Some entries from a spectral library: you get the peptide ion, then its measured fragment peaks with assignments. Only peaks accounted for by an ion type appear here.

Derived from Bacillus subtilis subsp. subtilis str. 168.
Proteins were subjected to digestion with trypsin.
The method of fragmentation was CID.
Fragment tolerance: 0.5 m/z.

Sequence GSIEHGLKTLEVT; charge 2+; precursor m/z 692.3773
443.4	2	y4-H2O
496.4	2	a5
524.3	6	b5
581.3	3	b6
583.5	25	b11(2+)
624.1	26	b12-H2O(2+)
633.1	100	b12(2+)
666.4	5	a7
676.5	4	b7-H2O
683.6	15	precursor-H2O(2+)
822.6	9	b8
823.6	3	b8 13C
860.6	8	y8
997.7	4	y9
998.7	3	y9 13C
1018.7	2	b10-H2O
1036.7	7	b10
1037.8	2	b10 13C
1165.7	8	b11
1166.7	5	b11 13C
ID confidence: 0.99

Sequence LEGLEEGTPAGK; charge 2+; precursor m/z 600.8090
215.1	13	a2
243.1	24	b2
300.2	23	b3
372.2	50	y4
385.3	16	a4
413.3	14	b4
473.2	17	y5
530.3	46	y6
542.2	22	b5
544.3	14	y11(2+)
659.3	53	y7
788.4	79	y8
789.6	15	y8 13C
829.4	21	b8
958.6	100	y10
959.5	24	y10 13C
ID confidence: 0.99

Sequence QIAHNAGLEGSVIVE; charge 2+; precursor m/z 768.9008
247.1	9	y2
360.2	14	y3
589.4	46	b12(2+)
603.4	10	y6
635.4	12	b6
645.8	100	b13(2+)
695.5	81	b14(2+)
732.5	12	y7
805.5	20	b8
845.6	9	y8
917.5	11	b9-NH3
934.7	17	b9
991.6	10	b10
1078.7	12	b11
1159.7	13	b12-H2O
1160.7	21	b12-NH3
1161.7	9	b12-NH3 13C
1177.7	53	b12
1178.7	12	b12 13C
1290.7	39	b13
1291.8	16	b13 13C
ID confidence: 0.99

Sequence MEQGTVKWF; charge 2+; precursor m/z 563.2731
233.1	14	a2
261.1	30	b2
352.1	39	y2
389.2	19	b3
433.4	34	y7(2+)
497.9	15	y8(2+)
554.4	100	precursor-H2O(2+)
579.4	15	y4
646.3	49	b6
680.4	12	y5
737.5	75	y6
738.5	12	y6 13C
774.4	47	b7
848.5	41	y7-NH3
865.4	51	y7
960.5	48	b8
961.5	19	b8 13C
ID confidence: 0.99

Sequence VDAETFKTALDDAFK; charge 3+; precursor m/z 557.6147
215.1	4	b2
415.3	3	b4
480.3	4	y4
595.3	5	y5
629.0	20	y11(2+)
663.3	2	b6
693.6	13	y12(2+)
708.4	9	y6
729.0	100	y13(2+)
779.5	2	y7
786.6	55	y14(2+)
791.5	3	b7
880.5	3	y8
ID confidence: 0.99

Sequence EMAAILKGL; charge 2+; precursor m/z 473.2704
189.0	4	y2
233.1	4	a2
261.0	5	b2
314.0	17	b3-H2O
317.2	21	y3
332.2	4	b3
385.1	58	b4-H2O
403.2	4	b4
430.3	100	y4
498.2	54	b5-H2O
516.2	9	b5
543.4	50	y5
544.5	2	y5 13C
611.3	18	b6-H2O
614.4	16	y6
629.3	2	b6
685.5	19	y7
757.5	4	b7
ID confidence: 0.99